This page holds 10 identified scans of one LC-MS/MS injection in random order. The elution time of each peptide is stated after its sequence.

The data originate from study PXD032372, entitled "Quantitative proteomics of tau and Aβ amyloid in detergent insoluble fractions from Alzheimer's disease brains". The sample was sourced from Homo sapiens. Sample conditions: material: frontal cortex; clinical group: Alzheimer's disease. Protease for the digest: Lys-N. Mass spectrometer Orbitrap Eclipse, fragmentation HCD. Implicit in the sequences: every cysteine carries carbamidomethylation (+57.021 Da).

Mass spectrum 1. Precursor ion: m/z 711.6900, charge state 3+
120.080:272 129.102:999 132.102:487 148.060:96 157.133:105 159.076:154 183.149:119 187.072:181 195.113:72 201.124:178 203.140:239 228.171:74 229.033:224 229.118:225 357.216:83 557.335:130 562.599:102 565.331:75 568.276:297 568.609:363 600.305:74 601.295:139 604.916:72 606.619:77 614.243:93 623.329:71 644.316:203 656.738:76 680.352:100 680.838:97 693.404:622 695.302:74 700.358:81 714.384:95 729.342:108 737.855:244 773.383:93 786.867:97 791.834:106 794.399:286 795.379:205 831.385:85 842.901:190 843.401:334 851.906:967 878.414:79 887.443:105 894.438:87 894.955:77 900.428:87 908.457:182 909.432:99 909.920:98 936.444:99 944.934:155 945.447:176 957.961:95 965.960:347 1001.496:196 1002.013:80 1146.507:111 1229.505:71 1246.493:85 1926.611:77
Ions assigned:
132.10  y1 +I
203.14  y2 +A
228.17  b2 +KV
357.22  b3 +E
557.34  b5 +TV
680.35  b12²⁺
737.86  b13²⁺ +D
794.40  b14²⁺ +I
851.91  b15²⁺ +D
908.46  b16²⁺ +I
965.96  b17²⁺ +D
1001.50  b18²⁺ +A
944.93  y17-NH3²⁺
729.34  b13-NH3²⁺
842.90  b15-H2O²⁺
843.40  b15-NH3²⁺
Best match: KVETVKSDNKDDDIDIDAI
Match probability: 99%
Not ruled out: n/a
RT: 52.2 min

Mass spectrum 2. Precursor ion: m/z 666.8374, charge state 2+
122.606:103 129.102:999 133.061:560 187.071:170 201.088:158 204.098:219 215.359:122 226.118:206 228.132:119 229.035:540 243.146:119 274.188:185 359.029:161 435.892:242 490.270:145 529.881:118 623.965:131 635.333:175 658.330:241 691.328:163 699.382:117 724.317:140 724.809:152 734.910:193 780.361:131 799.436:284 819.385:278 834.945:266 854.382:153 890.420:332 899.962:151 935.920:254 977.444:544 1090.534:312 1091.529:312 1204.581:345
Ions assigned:
274.19  y2 +VR
691.33  y5 +CQE
819.39  y6 +Q
890.42  y7 +A
977.44  y8 +S
1090.53  y9 +L
1204.58  y10 +N
243.15  b2 +KN
226.12  b2-NH3
658.33  parent-NH3²⁺
1091.53  y9 M+1
Best match: KNLSAQCQEVR
Match probability: 99%
Not ruled out: n/a
RT: 20.3 min

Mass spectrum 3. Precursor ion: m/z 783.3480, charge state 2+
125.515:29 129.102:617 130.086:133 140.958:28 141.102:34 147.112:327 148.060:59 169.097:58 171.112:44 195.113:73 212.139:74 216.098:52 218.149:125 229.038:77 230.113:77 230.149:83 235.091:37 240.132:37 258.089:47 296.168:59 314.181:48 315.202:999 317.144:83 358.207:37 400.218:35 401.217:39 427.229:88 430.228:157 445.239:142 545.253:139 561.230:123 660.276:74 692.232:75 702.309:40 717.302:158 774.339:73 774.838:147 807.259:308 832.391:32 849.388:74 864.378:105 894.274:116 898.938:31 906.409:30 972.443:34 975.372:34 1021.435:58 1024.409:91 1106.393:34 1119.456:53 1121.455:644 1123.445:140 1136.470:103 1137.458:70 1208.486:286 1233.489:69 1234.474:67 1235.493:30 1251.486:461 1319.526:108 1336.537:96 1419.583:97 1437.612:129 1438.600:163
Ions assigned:
147.11  y1 +K
218.15  y2 +A
315.20  y3 +P
430.23  y4 +D
545.25  y5 +D
660.28  y6 +D
717.30  y7 +G
864.38  y8 +F
1024.41  y9 +C
1121.46  y10 +P
561.23  y10²⁺
1208.49  y11 +S
1336.54  y12 +Q
230.15  b2 +KT
358.21  b3 +Q
445.24  b4 +S
849.39  b7 +PCF
906.41  b8 +G
1021.44  b9 +D
1136.47  b10 +D
1251.49  b11 +D
1419.58  b13 +PA
129.10  y1-H2O
130.09  y1-NH3
1319.53  y12-NH3
212.14  b2-H2O
427.23  b4-H2O
1233.49  b11-H2O
1234.47  b11-NH3
774.34  parent-H2O²⁺
774.84  parent-NH3²⁺
141.10  int. PA-CO
169.10  int. PA
216.10  int. QS
230.11  int. TQ
258.09  int. PC
317.14  int. TQS
692.23  int. PCFGDD
Best match: KTQSPCFGDDDPAK
Match probability: 99%
Not ruled out: n/a
RT: 28.7 min

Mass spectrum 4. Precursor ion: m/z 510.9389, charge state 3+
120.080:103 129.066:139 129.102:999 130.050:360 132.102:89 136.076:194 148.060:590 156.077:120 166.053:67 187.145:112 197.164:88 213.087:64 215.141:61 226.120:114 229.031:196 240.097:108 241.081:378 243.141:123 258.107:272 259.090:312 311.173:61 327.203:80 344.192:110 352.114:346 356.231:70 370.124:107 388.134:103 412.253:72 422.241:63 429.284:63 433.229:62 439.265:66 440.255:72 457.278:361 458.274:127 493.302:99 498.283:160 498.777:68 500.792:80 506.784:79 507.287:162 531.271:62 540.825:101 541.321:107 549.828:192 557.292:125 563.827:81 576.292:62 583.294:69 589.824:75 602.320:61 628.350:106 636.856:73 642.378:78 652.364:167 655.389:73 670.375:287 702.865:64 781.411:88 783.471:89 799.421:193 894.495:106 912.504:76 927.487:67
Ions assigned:
148.06  y1 +E
243.14  b2 +KN
344.19  b3 +T
457.28  b4 +L
655.39  b6 +PT
783.47  b7 +K
912.50  b8 +E
507.29  b9²⁺ +T
563.83  b10²⁺ +I
628.35  b11²⁺ +E
130.05  y1-H2O
258.11  y2-H2O
259.09  y2-NH3
388.13  y3-NH3
226.12  b2-NH3
439.27  b4-H2O
440.26  b4-NH3
894.50  b8-H2O
498.28  b9-H2O²⁺
498.78  b9-NH3²⁺
429.28  a4
327.20  int. PTK
557.29  int. PTKET
670.38  int. PTKETI
Best match: KNTLPTKETIEQE
Match probability: 99%
Not ruled out: n/a
RT: 33.5 min

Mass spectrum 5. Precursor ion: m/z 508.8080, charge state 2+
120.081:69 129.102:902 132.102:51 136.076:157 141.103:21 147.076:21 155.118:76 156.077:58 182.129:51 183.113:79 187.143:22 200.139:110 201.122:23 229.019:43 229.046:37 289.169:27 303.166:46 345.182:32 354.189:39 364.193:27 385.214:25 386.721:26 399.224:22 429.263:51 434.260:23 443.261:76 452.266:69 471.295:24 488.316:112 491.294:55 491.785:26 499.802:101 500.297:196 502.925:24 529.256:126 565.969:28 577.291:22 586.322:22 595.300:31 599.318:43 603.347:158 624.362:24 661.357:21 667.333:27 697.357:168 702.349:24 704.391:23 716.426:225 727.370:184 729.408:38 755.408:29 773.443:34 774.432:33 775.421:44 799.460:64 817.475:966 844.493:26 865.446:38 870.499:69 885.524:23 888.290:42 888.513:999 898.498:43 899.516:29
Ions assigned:
132.10  y1 +L
488.32  y4 +RSL
603.35  y5 +D
716.43  y6 +L
817.48  y7 +T
888.51  y8 +A
200.14  b2 +KA
386.72  b7²⁺
885.52  b8 +L
443.26  b8²⁺
471.30  y4-NH3
586.32  y5-NH3
799.46  y7-H2O
870.50  y8-H2O
182.13  b2-H2O
183.11  b2-NH3
755.41  b7-NH3
434.26  b8-H2O²⁺
499.80  parent-H2O²⁺
500.30  parent-NH3²⁺
201.12  int. SL
Best match: KATLDRSLL
Match probability: 99%
Not ruled out: n/a
RT: 41.4 min

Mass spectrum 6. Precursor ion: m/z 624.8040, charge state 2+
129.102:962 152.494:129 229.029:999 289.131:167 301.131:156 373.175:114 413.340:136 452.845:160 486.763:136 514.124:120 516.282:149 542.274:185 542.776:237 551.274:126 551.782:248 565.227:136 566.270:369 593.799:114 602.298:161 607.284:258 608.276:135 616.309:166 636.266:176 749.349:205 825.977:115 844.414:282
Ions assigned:
565.23  y4
636.27  y5 +A
749.35  y6 +L
844.41  b7
486.76  b8²⁺ +K
551.27  b9²⁺ +E
542.27  b9-H2O²⁺
542.78  b9-H2O²⁺ M+1
Best match: KAYHLACKEE
Match probability: 99%
Not ruled out: n/a
RT: 19.0 min

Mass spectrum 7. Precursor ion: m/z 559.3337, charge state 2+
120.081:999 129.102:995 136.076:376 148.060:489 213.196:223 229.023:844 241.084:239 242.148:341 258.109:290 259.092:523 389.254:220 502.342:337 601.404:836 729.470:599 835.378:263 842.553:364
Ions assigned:
148.06  y1 +E
389.25  b3 +KLF
502.34  b4 +L
601.40  b5 +V
729.47  b6 +Q
842.55  b7 +L
258.11  y2-H2O
259.09  y2-NH3
242.15  int. QL
120.08  imm. F
Best match: KLFLVQLQE
Match probability: 99%
Not ruled out: n/a
RT: 80.9 min

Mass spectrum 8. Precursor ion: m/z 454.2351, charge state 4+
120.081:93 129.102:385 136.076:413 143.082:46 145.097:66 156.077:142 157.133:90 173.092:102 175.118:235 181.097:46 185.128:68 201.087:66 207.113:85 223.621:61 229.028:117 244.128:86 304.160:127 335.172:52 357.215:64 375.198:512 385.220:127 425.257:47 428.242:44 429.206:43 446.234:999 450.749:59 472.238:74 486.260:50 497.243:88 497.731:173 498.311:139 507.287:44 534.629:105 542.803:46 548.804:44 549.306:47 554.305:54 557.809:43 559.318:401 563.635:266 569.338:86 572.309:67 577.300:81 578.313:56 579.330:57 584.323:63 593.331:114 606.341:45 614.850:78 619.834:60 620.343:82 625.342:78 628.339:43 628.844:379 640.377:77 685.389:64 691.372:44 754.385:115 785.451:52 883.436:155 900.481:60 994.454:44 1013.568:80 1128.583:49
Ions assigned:
156.08  y1 +H
554.31  y4 +ERL
625.34  y5 +A
754.39  y6 +E
883.44  y7 +E
385.22  b3 +KQQ
569.34  b5 +LA
640.38  b6 +A
994.45  y8-NH3
497.24  y8-H2O²⁺
497.73  y8-NH3²⁺
120.08  b2-H2O²⁺
136.08  imm. Y
Best match: KQQLAAYQEEAERLH
Match probability: 99%
Not ruled out: n/a
Probable second peptide in the scan: KDIDGKKDITAALAAER, 4+, precursor 454.50. Ions: y1 175.12, b2 244.13, y2 304.16, b3 357.22, y3 375.20, y4 446.23, b4 472.24, y5 559.32, b7 785.45, b8 900.48, b9 1013.57
RT: 41.7 min

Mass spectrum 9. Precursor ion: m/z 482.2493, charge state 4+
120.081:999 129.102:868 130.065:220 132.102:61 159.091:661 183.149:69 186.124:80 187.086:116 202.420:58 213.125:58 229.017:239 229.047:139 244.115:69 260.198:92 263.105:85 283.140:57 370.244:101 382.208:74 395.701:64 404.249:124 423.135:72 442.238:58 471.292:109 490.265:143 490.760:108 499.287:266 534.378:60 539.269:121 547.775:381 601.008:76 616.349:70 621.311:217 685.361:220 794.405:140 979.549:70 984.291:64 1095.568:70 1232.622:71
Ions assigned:
132.10  y1 +L
260.20  y2 +K
404.25  y4 +GS
794.41  y7 +DFQ
490.27  y9²⁺ +GK
547.78  y10²⁺ +D
621.31  y11²⁺ +F
370.24  b4
499.29  b5 +E
685.36  b6 +W
539.27  y10-NH3²⁺
471.29  a5
186.12  int. GK
120.08  imm. F
159.09  imm. W
Best match: KAAVEWFDGKDFQGSKL
Match probability: 99%
Not ruled out: n/a
RT: 66.5 min

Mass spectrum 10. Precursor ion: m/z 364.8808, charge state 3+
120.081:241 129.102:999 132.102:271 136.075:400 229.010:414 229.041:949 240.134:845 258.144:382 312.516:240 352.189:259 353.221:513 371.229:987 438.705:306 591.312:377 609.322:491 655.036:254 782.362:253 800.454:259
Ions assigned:
132.10  y1 +I
352.19  y3 +YG
609.32  y5 +EK
258.14  b2 +KE
371.23  b3 +L
591.31  y5-H2O
240.13  b2-H2O
353.22  b3-H2O
136.08  imm. Y
Best match: KELIEKYGI
Match probability: 99%
Not ruled out: n/a
RT: 47.7 min